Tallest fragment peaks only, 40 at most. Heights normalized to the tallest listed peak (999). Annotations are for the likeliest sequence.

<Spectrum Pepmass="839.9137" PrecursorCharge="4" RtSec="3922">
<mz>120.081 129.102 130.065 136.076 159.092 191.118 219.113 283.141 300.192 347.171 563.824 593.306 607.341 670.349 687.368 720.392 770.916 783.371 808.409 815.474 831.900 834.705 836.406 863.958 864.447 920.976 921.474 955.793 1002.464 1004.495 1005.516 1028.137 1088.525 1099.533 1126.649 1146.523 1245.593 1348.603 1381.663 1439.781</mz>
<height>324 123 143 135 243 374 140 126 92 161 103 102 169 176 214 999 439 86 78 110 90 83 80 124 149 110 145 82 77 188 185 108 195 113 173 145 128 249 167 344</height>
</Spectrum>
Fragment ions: 687.368 = y7, 1126.649 = y11, 563.824 = y11 2+, 607.341 = y12 2+ +S, 1439.781 = y14 +PE, 720.392 = y14 2+, 770.916 = y15 2+ +T, 863.958 = y16 2+ +W, 920.976 = y17 2+ +N, 670.349 = y19 3+ +PA, 219.113 = b2 +AF, 347.171 = b3 +Q, 593.306 = b5 +FV, 1146.523 = b10, 1245.593 = b11 +V, 1348.603 = b12 +C, 129.102 = y1-H2O, 191.118 = a2, 283.141 = PAN internal, 120.081 = imm(F), 159.092 = imm(W), 921.474 = y17 2+ M+1
What it could be: {"AFQFVETHGEVCPANWTPESPTIKPSPTASK": "probable"}
Precursor mass error: +2.2 ppm
Bond coverage: 13 of 30
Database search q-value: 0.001
Measured neutral mass: 3355.626 Da

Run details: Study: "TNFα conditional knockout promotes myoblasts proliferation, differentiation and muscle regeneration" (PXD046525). Taxon: Mus musculus. Sample details: material: primary myoblasts; genotype: floxed control (Tnf flox); time: 2 days differentiation; extract: cytoplasmic protein fraction. Protease for the digest: trypsin. The fragmentation method was HCD, and the measurements were made on Orbitrap Exploris 480.